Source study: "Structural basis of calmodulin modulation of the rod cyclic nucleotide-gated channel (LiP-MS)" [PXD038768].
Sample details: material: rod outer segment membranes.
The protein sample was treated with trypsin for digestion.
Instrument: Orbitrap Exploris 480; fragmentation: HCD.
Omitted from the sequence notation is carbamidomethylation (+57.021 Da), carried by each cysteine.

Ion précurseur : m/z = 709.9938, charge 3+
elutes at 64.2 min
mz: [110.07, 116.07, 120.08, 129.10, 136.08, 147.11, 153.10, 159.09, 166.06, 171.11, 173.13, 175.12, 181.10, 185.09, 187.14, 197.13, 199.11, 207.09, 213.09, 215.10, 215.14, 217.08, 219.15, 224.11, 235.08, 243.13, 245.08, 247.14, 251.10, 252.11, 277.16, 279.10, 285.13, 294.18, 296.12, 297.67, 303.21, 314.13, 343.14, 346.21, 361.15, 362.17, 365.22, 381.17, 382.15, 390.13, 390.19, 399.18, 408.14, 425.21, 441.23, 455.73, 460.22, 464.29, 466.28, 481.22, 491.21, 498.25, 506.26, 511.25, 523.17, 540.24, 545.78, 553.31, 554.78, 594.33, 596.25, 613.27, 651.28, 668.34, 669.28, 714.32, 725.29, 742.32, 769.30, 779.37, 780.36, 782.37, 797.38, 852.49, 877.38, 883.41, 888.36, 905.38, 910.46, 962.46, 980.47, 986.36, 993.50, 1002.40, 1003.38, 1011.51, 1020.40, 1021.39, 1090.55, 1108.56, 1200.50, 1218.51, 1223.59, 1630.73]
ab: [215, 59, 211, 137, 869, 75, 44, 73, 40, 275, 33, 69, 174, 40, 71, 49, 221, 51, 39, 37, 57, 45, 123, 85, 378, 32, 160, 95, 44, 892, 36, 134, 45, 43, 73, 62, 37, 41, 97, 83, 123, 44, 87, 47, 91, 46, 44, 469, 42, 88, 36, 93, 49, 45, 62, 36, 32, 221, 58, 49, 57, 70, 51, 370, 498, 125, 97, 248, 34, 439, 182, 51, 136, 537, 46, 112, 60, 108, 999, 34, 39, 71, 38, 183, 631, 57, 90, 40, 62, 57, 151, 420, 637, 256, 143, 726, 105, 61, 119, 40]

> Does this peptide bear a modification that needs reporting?
No.

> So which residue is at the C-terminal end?
The residue is lysine (K).

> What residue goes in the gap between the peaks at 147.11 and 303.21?
Gap: 156.10 | Match: arginine (R) | Residue mass: 156.10

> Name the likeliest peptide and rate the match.
NHFVDEYDPTIEDSYRK, 99%

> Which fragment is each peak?
110.07 = imm H; 120.08 = imm F; 129.10 = y1-H2O; 136.08 = imm Y; 147.11 = y1; 171.11 = int PT-CO; 181.10 = int PT-H2O; 185.09 = int DP-CO; 187.14 = int TI-CO; 197.13 = int TI-H2O; 199.11 = int PT; 213.09 = int DP; 215.10 = int VD; 215.14 = int TI; 217.08 = int DE-CO; 219.15 = int FV-CO; 224.11 = a2; 235.08 = b2-NH3; 243.13 = int IE; 245.08 = int DE; 247.14 = int FV; 251.10 = int SY; 252.11 = b2; 277.16 = y4^2+; 279.10 = int YD; 285.13 = int HF; 296.12 = int DPT-H2O; 303.21 = y2; 314.13 = int DPT; 362.17 = int FVD; 381.17 = b3-H2O; 382.15 = b3-NH3; 390.13 = int DEY-H2O; 390.19 = y6-H2O^2+; 399.18 = b3; 408.14 = int DEY; 441.23 = int PTIE; 455.73 = y7^2+; 466.28 = y3; 481.22 = b4-NH3; 491.21 = int FVDE; 498.25 = b4; 506.26 = y8^2+; 523.17 = int DEYD; 545.78 = y9-H2O^2+; 553.31 = y4; 554.78 = y9^2+; 596.25 = b5-NH3; 613.27 = b5; 668.34 = y5; 714.32 = a6; 725.29 = b6-NH3; 742.32 = b6; 779.37 = y6-H2O; 797.38 = y6; 877.38 = a7; 888.36 = b7-NH3; 905.38 = b7; 910.46 = y7; 993.50 = y8-H2O; 1002.40 = b8-H2O; 1003.38 = b8-NH3; 1011.51 = y8; 1020.40 = b8; 1090.55 = y9-H2O; 1108.56 = y9; 1200.50 = b10-H2O; 1218.51 = b10; 1223.59 = y10; 1630.73 = y13

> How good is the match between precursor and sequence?
m/z calculated: 709.9921. Resulting error: +2.4 ppm.

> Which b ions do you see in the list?
b2, b3, b4, b5, b6, b7, b8 and b10.

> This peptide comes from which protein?
small monomeric GTPase (NRAS, A5D7R9), residues 26 to 42; number of other genes with the same peptide: 3.